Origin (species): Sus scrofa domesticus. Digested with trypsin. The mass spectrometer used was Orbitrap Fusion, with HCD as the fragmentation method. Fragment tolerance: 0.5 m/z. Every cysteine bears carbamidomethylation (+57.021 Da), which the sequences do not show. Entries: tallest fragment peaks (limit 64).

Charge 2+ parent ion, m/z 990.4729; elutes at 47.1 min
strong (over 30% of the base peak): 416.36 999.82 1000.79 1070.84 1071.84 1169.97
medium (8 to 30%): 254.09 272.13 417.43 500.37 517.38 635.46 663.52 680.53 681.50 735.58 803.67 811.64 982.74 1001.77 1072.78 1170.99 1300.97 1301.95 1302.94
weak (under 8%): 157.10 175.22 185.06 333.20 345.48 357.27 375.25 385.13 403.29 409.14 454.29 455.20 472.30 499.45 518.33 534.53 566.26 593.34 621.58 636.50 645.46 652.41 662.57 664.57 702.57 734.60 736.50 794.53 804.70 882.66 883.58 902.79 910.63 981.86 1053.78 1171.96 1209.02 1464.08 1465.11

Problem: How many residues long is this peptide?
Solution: 19 residues.

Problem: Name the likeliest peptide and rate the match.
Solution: PSSMNYMVAPVTGNDAGIR (99%)

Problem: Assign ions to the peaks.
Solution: 175.22 -> y1, 272.13 -> b3, 345.48 -> y3, 403.29 -> b4, 416.36 -> y4, 417.43 -> y4 M+1, 499.45 -> b5-H2O, 500.37 -> b5-NH3, 517.38 -> b5, 518.33 -> b5 M+1, 645.46 -> y6, 652.41 -> a6, 662.57 -> b6-H2O, 663.52 -> b6-NH3, 664.57 -> b6-NH3 M+1, 680.53 -> b6, 681.50 -> b6 M+1, 702.57 -> y7, 794.53 -> b7-NH3, 803.67 -> y8, 804.70 -> y8 M+1, 811.64 -> b7, 882.66 -> a8, 902.79 -> y9, 910.63 -> b8, 999.82 -> y10, 1000.79 -> y10 M+1, 1053.78 -> y11-NH3, 1070.84 -> y11, 1071.84 -> y11 M+1, 1169.97 -> y12, 1170.99 -> y12 M+1, 1300.97 -> y13, 1301.95 -> y13 M+1, 1464.08 -> y14, 1465.11 -> y14 M+1

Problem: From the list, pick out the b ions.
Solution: b3, b4, b5, b6, b7 and b8.